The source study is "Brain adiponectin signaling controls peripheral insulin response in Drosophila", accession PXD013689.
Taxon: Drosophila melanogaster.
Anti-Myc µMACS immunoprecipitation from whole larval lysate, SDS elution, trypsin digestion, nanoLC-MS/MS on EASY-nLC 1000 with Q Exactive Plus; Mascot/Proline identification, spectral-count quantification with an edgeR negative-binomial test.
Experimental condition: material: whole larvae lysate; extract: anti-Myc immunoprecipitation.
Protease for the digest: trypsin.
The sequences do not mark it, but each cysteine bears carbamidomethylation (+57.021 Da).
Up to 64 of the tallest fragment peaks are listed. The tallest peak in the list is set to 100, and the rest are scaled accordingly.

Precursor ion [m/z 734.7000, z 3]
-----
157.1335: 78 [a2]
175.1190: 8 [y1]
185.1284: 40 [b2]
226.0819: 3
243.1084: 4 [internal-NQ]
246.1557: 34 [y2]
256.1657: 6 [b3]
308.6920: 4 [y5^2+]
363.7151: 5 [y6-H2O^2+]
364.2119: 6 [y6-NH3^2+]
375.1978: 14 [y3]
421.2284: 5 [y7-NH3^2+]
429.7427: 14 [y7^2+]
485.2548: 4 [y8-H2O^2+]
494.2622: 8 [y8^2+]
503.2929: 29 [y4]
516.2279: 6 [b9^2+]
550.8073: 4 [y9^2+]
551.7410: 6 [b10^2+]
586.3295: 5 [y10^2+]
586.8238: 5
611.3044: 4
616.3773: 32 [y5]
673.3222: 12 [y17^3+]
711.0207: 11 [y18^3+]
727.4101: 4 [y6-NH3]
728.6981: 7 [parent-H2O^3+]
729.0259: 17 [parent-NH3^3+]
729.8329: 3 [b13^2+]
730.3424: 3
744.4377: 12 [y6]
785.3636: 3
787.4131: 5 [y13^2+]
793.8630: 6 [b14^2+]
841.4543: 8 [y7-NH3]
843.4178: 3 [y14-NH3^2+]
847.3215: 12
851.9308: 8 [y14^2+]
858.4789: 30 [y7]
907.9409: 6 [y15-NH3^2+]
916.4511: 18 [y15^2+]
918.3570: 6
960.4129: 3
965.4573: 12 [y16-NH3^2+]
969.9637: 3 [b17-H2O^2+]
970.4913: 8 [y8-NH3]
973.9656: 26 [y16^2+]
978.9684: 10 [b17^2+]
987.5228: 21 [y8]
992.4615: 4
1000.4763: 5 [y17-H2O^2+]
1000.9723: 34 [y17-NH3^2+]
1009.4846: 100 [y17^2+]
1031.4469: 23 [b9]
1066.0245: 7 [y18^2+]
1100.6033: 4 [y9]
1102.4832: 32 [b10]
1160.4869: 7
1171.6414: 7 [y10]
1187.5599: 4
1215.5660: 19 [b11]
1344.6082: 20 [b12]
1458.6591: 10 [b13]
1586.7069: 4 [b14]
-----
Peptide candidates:
  ALADEERMDALENQLKEAR - 0.99
Modified residues: none | Monoisotopic mass: 2201.0746 Da | Mass error: +1.6 ppm | Share of listed intensity explained: 94% | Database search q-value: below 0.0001 | Neutral mass: 2201.078 Da | Residues whose order the peaks leave open: R7-D9